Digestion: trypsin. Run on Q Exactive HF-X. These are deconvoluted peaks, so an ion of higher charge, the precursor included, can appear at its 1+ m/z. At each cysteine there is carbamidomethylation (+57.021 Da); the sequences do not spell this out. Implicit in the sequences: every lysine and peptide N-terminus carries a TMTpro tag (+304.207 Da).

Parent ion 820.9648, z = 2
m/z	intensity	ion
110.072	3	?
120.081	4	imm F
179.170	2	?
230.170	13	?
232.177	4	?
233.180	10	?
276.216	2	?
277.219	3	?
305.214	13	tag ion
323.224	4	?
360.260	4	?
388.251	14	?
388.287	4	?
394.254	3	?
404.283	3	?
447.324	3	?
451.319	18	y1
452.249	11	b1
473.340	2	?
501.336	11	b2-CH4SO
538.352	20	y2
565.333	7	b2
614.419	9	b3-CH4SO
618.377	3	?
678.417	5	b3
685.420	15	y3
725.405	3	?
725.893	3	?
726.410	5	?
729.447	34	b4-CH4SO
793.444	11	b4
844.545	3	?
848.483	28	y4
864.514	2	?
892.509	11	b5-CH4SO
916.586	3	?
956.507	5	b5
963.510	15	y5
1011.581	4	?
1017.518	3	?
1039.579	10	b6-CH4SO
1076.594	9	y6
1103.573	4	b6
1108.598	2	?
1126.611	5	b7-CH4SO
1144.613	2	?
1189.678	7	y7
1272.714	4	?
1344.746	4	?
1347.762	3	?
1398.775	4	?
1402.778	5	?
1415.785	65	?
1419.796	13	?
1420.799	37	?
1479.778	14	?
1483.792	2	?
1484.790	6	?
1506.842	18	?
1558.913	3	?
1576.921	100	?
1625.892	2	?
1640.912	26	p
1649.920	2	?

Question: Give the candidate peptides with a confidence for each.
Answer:
  M(+15.99)LLDYFSK - secure